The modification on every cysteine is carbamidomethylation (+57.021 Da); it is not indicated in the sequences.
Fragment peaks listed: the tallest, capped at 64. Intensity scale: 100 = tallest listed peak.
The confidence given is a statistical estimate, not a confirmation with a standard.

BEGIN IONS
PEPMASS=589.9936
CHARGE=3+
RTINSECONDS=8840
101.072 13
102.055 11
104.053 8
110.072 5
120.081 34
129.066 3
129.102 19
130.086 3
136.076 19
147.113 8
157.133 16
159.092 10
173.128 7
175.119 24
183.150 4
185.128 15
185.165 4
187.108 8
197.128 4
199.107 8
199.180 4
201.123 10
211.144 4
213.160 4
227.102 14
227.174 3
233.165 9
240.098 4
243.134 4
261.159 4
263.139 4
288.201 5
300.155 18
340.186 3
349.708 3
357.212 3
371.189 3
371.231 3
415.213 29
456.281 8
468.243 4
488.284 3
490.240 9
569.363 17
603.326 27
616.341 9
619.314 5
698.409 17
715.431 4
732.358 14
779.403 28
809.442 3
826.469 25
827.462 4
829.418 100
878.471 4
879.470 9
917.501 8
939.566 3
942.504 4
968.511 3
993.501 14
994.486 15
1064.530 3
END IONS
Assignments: 175.119 y1; 490.240 y3; 603.326 y4; 732.358 y5; 829.418 y6; 415.213 y6++; 942.504 y7; 357.212 b3; 456.281 b4; 569.363 b5; 698.409 b6; 349.708 b6++; 826.469 b7; 227.102 b2-NH3; 340.186 b3-NH3; 809.442 b7-NH3; 183.150 IP-CO internal; 185.165 LV-CO internal; 211.144 IP internal; 213.160 LV internal; 243.134 LE internal; 371.189 LEQ internal; 468.243 EQIP internal; 101.072 imm. Q; 102.055 imm. E; 159.092 imm. W
Peptide candidates:
  KDLVLEQIPEIWER (99%)
Modified residues: none
Explained intensity: 52%
Bond coverage: 10 of 13
Source protein: Zinc finger MYND domain-containing protein 10 (ZMYND10, O75800)
Protein positions: 327-340
Protein's organism: Homo sapiens
Measured neutral mass: 1766.959 Da
Order not fixed by the main ion series: K1-L3, W12-E13

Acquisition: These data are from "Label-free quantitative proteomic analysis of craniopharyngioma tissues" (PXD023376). Taxon: Homo sapiens. Sample details: material: tumor tissue; clinical group: adamantinomatous craniopharyngioma. Protease used: trypsin. Run on Q Exactive Plus, fragmented with HCD.